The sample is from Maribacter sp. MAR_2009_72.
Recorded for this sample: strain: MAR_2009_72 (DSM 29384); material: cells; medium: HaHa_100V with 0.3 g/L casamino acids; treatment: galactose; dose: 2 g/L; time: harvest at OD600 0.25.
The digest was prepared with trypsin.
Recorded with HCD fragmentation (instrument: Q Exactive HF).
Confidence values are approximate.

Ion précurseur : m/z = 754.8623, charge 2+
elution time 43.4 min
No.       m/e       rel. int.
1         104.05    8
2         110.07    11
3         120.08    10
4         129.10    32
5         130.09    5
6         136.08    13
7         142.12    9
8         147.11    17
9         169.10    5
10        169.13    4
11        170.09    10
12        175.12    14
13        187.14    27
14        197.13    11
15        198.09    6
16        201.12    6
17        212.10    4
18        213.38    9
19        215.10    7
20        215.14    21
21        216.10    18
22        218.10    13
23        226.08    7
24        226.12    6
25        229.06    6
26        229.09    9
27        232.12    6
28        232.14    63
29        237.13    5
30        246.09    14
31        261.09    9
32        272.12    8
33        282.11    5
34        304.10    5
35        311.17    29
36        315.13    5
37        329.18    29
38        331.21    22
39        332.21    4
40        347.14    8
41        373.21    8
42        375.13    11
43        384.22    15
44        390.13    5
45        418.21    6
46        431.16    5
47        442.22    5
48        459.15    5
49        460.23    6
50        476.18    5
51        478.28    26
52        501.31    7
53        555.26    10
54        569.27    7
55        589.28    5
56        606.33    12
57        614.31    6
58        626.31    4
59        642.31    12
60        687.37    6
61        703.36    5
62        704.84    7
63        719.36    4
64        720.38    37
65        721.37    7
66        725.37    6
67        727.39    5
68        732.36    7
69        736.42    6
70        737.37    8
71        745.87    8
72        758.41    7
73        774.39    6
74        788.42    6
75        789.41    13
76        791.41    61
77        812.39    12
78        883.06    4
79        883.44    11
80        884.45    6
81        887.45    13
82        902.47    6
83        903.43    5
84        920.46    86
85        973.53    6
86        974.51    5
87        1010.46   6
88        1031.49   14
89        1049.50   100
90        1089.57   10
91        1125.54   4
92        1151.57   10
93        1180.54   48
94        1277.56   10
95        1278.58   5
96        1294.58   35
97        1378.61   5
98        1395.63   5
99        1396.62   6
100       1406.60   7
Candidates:
1. ITNMEEANQFVGR (prob. 99%)
Chemical formula: C63H101N19O22S; Monoisotopic mass: 1507.7089 Da; Bond coverage: 12 of 12; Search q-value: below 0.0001; Precursor neutral mass: 1507.710 Da; Order taken from the database: none
Peak identities:
1049.50: y9
920.46: y8
232.14: y2
791.41: y7
1180.54: y10
720.38: y6
1294.58: y11
311.17: b3-H2O
329.18: b3
187.14: a2
478.28: y4
331.21: y3
215.14: b2
216.10: internal TN
1031.49: y9-H2O
175.12: y1
246.09: internal NM
218.10: internal NM-CO
606.33: y5
197.13: b2-H2O
375.13: internal NME
120.08: Imm-F
261.09: internal ME
104.05: Imm-M
347.14: internal TNM
774.39: y7-NH3
198.09: internal TN-H2O
460.23: b4
1395.63: y12
476.18: internal TNME
903.43: y8-NH3
390.13: internal MEE
1378.61: y12-NH3
315.13: internal EAN